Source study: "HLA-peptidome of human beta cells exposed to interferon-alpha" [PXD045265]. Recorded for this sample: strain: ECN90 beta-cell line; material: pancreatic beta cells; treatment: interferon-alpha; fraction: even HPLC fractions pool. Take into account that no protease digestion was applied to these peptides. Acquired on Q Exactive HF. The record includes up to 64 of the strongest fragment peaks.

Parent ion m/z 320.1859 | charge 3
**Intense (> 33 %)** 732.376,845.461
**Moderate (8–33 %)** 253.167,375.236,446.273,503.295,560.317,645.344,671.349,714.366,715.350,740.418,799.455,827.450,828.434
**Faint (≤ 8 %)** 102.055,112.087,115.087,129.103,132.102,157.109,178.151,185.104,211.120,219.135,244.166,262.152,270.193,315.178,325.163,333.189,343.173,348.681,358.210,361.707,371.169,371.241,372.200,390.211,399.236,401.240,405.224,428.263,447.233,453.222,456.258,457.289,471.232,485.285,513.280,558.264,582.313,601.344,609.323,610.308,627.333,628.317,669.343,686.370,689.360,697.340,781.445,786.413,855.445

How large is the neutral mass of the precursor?
957.536 Da, from (m/z − 1.00728) × 3.

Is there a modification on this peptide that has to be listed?
Nope.

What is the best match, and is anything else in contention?
IREGGARSL
Assignment confidence: high

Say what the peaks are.
m/z 102.055: E immonium
m/z 112.087: R-17 immonium
m/z 132.102: y1
m/z 219.135: y2
m/z 253.167: b2-17
m/z 270.193: b2
m/z 315.178: internal ARS
m/z 325.163: internal REG-18
m/z 343.173: internal REG
m/z 358.210: y3-17
m/z 361.707: b7-18^2
m/z 371.241: a3
m/z 372.200: internal GARS
m/z 375.236: y3
m/z 399.236: b3
m/z 405.224: b8-18^2
m/z 428.263: y4-18
m/z 446.273: y4
m/z 456.258: b4
m/z 485.285: y5-18
m/z 503.295: y5
m/z 513.280: b5
m/z 560.317: y6
m/z 671.349: y7-18
m/z 689.360: y7
m/z 740.418: b7
m/z 799.455: a8
m/z 827.450: b8
m/z 828.434: y8-17
m/z 845.461: y8

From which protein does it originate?
Mitochondrial adenyl nucleotide antiporter SLC25A25 (SLC25A25, Q6KCM7), residues 234 to 242.

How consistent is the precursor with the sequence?
The mass error is +0.3 ppm, as the calculated m/z is 320.1858.

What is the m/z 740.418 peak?
m/z 740.418 is labelled b7, which refers to the first 7 residues (IREGGAR), charge 1+.